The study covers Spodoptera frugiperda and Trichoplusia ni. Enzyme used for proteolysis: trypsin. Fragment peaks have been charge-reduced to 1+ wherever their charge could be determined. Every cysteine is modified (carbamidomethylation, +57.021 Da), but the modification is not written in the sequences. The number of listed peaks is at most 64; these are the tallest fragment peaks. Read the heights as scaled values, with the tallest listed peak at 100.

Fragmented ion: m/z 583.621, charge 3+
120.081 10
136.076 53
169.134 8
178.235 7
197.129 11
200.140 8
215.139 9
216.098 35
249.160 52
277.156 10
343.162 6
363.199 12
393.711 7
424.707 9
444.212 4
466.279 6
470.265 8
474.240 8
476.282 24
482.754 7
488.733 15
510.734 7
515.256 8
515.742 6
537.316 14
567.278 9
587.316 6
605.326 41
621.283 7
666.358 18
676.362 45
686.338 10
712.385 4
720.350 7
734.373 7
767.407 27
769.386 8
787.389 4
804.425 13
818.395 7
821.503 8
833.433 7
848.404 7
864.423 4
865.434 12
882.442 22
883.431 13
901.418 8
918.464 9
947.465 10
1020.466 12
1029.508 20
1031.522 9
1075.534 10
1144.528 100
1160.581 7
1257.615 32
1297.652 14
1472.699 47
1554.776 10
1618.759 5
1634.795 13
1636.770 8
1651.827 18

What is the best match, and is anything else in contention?
LYTNIDFDTEAYRK
Conf.: 99%
Other candidates: none found

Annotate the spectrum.
120.081 immonium F, 136.076 immonium Y, 216.098 internal TN, 249.160 a2, 277.156 b2, 343.162 internal NID, 444.212 internal TNID, 466.279 y3, 474.240 b4-H2O, 515.256 y8^2+, 537.316 y4, 587.316 b5-H2O, 605.326 b5, 666.358 y5, 686.338 y11^2+, 720.350 b6, 767.407 y6, 818.395 y13^2+, 864.423 y7-H2O, 882.442 y7, 1029.508 y8, 1144.528 y9, 1257.615 y10, 1472.699 y12, 1618.759 y13-NH3

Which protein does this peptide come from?
Cytosolic non-specific dipeptidase (LOC113492664, A0A7E5VCN0, Trichoplusia ni), residues 279 to 292.